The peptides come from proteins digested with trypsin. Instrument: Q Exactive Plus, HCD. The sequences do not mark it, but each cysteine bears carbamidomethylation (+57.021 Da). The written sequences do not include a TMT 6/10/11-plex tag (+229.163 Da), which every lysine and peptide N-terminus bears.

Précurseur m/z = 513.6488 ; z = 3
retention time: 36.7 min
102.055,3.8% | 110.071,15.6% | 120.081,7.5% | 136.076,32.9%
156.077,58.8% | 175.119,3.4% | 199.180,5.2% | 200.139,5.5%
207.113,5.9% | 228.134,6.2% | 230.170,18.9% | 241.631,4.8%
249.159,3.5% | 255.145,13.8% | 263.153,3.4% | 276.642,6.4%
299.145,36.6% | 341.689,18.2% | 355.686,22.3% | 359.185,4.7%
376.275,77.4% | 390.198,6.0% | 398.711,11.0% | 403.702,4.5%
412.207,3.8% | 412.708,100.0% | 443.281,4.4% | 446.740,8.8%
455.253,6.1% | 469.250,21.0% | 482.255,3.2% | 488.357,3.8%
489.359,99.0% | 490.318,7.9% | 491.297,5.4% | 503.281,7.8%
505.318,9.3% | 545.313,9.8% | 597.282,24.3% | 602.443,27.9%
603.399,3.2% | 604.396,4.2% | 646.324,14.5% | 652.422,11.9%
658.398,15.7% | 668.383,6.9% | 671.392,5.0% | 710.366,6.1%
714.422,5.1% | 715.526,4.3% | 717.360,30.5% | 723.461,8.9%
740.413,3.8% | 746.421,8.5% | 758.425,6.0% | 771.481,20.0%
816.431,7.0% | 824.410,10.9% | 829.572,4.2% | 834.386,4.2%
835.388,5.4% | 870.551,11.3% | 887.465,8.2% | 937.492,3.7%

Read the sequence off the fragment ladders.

The precursor at m/z 513.6488 with charge 3+ has a neutral mass of 1537.925 Da.

y ions, from the C-terminus, starting at water plus a proton (19.018):
y1 376.275: +357.257 = K(+229.16)
y2 489.359: +113.084 = L/I
y3 602.443: +113.084 = L/I
y4 715.526: +113.083 = L/I
y5 829.572: +114.046 = N
Step from the final y ion to the whole peptide (MH+): 709.36 = an unread stretch

b series, N-terminal residue first, counted from a proton (1.007):
b2 482.255: +481.248 = perhaps D + H, after taking off the terminal +229.16 (order unknown)
b3 597.282: +115.027 = D
b4 710.366: +113.084 = L/I
b5 824.410: +114.044 = N
b6 937.492: +113.082 = L/I
From the final b ion to the full peptide (MH+, water subtracted): 583.43 = an unread stretch

Result: [481.248]DLNLLLK, incomplete where a mass is shown. Read L as L or I.

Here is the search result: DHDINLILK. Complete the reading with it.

The gap of 481.248 is [+229.1629]-DH, calculated 481.249.
Calculated mass 1537.923 Da; observed 1537.925 Da.

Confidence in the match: 99%
Labelled peaks: 110.07 = Imm-H; 200.14 = internal IN-CO; 228.13 = internal IN; 230.17 = tag ion; 241.63 = b2 2+; 299.15 = b3 2+; 355.69 = b4 2+; 376.28 = y1; 403.70 = b5-H2O 2+; 412.71 = b5 2+; 469.25 = b6 2+; 482.26 = b2; 489.36 = y2; 597.28 = b3; 602.44 = y3; 710.37 = b4; 715.53 = y4; 824.41 = b5; 829.57 = y5; 937.49 = b6
Further peaks fit a co-eluting peptide: SAEEAVAYLK (3+, m/z 513.63): 646.32 = b4; 652.42 = y3; 717.36 = b5; 723.46 = y4; 816.43 = b6; 887.47 = b7